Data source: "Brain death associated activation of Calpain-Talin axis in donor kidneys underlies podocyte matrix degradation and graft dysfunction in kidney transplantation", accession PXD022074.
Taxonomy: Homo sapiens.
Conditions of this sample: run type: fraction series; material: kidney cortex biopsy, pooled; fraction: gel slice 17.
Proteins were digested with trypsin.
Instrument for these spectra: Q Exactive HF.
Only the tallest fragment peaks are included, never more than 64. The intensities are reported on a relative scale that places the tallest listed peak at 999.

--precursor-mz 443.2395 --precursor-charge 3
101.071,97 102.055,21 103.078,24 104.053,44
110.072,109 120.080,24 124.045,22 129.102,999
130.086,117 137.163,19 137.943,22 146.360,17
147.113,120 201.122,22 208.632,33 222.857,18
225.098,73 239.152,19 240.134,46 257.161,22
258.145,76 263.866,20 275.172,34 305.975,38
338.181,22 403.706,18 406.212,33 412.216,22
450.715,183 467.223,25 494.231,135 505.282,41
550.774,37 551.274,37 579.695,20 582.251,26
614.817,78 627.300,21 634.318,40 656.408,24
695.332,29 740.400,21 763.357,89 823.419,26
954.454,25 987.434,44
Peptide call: VKLSHEEVMQK
ID confidence: 99%
Modified residues: none
Precursor mass error: +0.1 ppm
Cleavages seen: 10 of 10
Organism: Homo sapiens
Order not shown by the fragments: none
Identified fragments: [(101.07, "imm. Q"), (102.06, "imm. E"), (104.05, "imm. M"), (110.07, "imm. H"), (129.10, "y1-H2O"), (130.09, "y1-NH3"), (147.11, "y1"), (257.16, "y2-H2O"), (258.15, "y2-NH3"), (275.17, "y2"), (338.18, "LSH internal"), (403.71, "b7-NH3++"), (406.21, "y3"), (412.22, "b7++"), (450.72, "y7++"), (467.22, "LSHE internal"), (494.23, "y8++"), (505.28, "y4"), (550.77, "y9++"), (551.27, "y9++ 13C"), (614.82, "y10++"), (634.32, "y5"), (763.36, "y6"), (823.42, "b7")]